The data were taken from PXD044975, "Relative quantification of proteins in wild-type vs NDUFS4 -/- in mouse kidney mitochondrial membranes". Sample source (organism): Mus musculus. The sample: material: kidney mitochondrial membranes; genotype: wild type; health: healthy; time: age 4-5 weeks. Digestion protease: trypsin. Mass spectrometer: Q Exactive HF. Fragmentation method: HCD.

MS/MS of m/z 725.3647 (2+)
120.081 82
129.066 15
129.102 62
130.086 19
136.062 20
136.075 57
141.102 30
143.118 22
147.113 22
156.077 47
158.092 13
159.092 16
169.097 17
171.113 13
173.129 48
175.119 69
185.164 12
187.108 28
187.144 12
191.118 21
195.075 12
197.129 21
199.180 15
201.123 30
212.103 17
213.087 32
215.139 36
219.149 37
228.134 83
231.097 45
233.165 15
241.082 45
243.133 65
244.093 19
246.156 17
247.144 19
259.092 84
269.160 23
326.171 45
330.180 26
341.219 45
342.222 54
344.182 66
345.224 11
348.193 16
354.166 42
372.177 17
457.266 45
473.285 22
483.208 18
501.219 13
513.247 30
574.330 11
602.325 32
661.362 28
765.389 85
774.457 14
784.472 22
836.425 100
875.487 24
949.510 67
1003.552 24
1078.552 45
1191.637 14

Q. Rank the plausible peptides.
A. EEIELAYEQVAR
Conf.: 0.99

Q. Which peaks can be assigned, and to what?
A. 836.425 (y7); 765.389 (y6); 259.092 (b2); 228.134 (int QV); 175.119 (y1); 949.510 (y8); 344.182 (a3); 243.133 (int EI); 136.075 (imm Y); 1078.552 (y9); 231.097 (a2); 241.082 (b2-18); 354.166 (b3-18); 215.139 (int EI-28); 602.325 (y5); 473.285 (y4); 143.118 (int VA-28); 483.208 (b4-18); 246.156 (y2); 372.177 (b3); 348.193 (int LAY); 1191.637 (y10); 158.092 (y1-17); 171.113 (int VA); 501.219 (b4); 345.224 (y3)

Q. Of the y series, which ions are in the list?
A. y1, y2, y3, y4, y5, y6, y7, y8, y9 and y10.

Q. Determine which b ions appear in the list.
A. b2, b3 and b4.

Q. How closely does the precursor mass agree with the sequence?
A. The calculated m/z comes out at 725.3646, for an error of +0.1 ppm.